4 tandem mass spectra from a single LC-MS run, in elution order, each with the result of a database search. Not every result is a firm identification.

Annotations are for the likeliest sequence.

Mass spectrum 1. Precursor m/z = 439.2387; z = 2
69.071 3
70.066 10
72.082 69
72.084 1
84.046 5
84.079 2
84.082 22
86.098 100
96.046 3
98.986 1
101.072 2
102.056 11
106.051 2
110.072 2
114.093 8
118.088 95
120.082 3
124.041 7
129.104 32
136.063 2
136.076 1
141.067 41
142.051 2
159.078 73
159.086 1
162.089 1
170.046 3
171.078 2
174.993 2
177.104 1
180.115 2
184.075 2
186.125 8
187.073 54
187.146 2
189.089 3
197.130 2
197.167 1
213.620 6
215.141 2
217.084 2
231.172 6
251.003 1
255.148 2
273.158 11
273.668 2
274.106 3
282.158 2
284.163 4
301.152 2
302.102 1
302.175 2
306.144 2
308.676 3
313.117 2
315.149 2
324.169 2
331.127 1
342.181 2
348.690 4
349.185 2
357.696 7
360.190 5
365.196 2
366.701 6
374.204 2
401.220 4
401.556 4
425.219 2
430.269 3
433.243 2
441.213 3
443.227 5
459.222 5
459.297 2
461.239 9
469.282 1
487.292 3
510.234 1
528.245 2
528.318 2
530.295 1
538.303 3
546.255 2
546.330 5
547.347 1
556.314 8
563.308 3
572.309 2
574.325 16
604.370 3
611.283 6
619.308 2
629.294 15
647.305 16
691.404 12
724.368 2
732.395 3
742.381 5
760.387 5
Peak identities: y1 +V 118.09, y2 +I 231.17, y5 +KST 547.35, y6 +G 604.37, y7 +S 691.40, b2 +GE 187.07, b3 +S 274.11, b4 +G 331.13, b5 +K 459.22, b6 +S 546.26, b7 +T 647.31, b8 +I 760.39, b4-H2O 313.12, b5-H2O 441.21, b6-H2O 528.25, b7-H2O 629.29, b7-H2O^2+ 315.15, b8-H2O 742.38, a2 159.08, a7 619.31, a8 732.40, internal ST-H2O 171.08, internal GK 186.13, internal TI-CO 187.15, internal ST 189.09, internal TI-H2O 197.13, internal TI 215.14, internal ES 217.08, internal SGK-H2O 255.15, internal SGK 273.16, internal STI-H2O 284.16, internal STI 302.18, internal SGKS 360.19, internal GKST 374.20, internal KSTI 430.27, Imm-V 72.08, Imm-E-H2O 84.05, Imm-K-NH3 84.08, Imm-L/I 86.10, Imm-E 102.06
Putative IDs: {"GESGKSTIV": 0.99}
Monoisotopic mass: 876.4553 Da
Share of listed intensity explained: 68%
Observed mass: 876.463 Da

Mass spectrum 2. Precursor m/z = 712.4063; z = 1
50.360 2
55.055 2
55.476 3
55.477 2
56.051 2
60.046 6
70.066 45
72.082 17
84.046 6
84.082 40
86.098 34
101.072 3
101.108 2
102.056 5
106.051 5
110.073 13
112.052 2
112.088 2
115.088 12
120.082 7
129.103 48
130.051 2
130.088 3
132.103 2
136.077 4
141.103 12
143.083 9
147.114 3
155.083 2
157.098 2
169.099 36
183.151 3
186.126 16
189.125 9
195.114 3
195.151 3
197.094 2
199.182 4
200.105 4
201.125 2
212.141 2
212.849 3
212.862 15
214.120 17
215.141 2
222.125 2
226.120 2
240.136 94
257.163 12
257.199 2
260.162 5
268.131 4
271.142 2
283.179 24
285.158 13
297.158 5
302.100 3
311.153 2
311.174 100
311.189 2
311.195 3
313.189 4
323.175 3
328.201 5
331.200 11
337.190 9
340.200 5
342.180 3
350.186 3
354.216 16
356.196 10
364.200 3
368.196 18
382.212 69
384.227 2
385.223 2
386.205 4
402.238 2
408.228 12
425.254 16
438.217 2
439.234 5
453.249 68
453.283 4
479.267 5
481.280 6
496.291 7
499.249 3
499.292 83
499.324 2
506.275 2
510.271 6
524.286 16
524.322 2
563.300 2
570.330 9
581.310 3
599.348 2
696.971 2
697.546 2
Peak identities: y1 +L 132.10, y2 +G 189.13, y3 +A 260.16, y4 +A 331.20, y5 +A 402.24, b2 +PA 169.10, b3 +A 240.14, b4 +A 311.17, b5 +A 382.21, b6 +A 453.25, b7 +A 524.29, b8 +G 581.31, y4-H2O 313.19, b5-H2O 364.20, b7-H2O 506.28, b8-H2O 563.30, a2 141.10, a3 212.14, a4 283.18, a5 354.22, a6 425.25, a7 496.29, internal AA-CO 115.09, internal AA 143.08, internal AAG 200.11, internal AAA 214.12, internal AAAG 271.14, internal AAAA 285.16, Imm-P 70.07, Imm-L/I 86.10
Putative IDs: {"PAAAAAAGL": 0.75, "PAAAAAAVA": 0.20}
Different peptides fit this precursor.
Observed mass: 711.399 Da

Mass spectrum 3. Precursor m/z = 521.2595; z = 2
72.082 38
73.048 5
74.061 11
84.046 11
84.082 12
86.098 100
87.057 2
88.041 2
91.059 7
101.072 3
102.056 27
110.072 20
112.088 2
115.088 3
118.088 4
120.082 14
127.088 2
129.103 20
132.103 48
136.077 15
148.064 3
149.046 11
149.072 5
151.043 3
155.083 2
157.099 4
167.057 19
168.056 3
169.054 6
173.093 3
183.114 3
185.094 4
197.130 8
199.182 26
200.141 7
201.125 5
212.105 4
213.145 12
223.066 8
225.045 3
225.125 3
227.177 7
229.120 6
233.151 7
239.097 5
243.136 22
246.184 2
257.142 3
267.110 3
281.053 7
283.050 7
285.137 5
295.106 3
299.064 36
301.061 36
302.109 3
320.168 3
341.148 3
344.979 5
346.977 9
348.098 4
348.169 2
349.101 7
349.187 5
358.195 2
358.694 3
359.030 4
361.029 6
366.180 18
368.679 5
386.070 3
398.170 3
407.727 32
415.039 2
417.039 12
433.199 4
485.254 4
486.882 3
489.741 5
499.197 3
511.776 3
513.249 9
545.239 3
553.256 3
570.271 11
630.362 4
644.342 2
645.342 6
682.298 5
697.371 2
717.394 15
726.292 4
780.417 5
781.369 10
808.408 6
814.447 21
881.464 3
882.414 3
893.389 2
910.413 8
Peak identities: y1 +L 132.10, b2 +VE 229.12, b3 +H 366.18, b4 +F 513.25, b5 +G 570.27, b7 +PN 781.37, b8 +E 910.41, y2-H2O 243.14, b3-H2O 348.17, b8-NH3 893.39, a2 201.13, a4 485.25, a8 882.41, internal PNE 341.15, internal GPNE 398.17, Imm-V 72.08, Imm-E-H2O 84.05, Imm-L/I 86.10, Imm-N 87.06, Imm-E 102.06, Imm-H 110.07, Imm-F 120.08
Putative IDs: {"VEHFGPNEL": 0.99}
Monoisotopic mass: 1040.4927 Da
Share of listed intensity explained: 40%
Observed mass: 1040.504 Da

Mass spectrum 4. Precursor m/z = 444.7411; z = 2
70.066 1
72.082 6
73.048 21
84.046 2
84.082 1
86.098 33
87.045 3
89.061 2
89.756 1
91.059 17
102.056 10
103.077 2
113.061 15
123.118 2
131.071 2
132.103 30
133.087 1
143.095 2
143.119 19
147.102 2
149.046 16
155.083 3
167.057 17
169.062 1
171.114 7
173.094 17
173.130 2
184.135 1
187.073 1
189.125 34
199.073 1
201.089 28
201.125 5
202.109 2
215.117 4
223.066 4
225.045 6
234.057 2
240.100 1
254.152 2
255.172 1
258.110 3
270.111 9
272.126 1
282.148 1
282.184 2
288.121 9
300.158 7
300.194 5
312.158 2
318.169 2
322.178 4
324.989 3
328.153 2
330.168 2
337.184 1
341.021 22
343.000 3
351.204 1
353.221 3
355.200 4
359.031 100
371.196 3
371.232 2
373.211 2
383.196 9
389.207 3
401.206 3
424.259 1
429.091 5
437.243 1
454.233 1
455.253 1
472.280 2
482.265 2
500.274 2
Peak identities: y1 +L 132.10, y2 +G 189.13, y3 +E 318.17, y4 +A 389.21, b2 +AE 201.09, b3 +S 288.12, b4 +L 401.21, b5 +V 500.27, y2-H2O 171.11, y3-H2O 300.16, y4-H2O 371.20, b3-H2O 270.11, b4-H2O 383.20, b5-H2O 482.27, a2 173.09, a4 373.21, a5 472.28, internal AEG-H2O 240.10, internal AEG 258.11, internal SLV-H2O 282.18, internal SLV 300.19, internal ESL-H2O 312.16, internal ESL 330.17, internal SLVA 371.23, Imm-V 72.08, Imm-E-H2O 84.05, Imm-L/I 86.10, Imm-E 102.06
Putative IDs: {"AESLVAEGL": 0.99}
Monoisotopic mass: 887.4600 Da
Share of listed intensity explained: 43%
Observed mass: 887.468 Da

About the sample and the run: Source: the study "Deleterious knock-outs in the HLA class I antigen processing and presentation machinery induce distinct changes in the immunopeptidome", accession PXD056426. The biological source of the sample is Homo sapiens. Sample conditions: strain: HAP1; material: cultured cells; extract: HLA class I immunopeptides (W6/32 immunoprecipitation). Take into account that no protease digestion was applied to these peptides. Mass spectrometer Q Exactive HF, fragmentation HCD.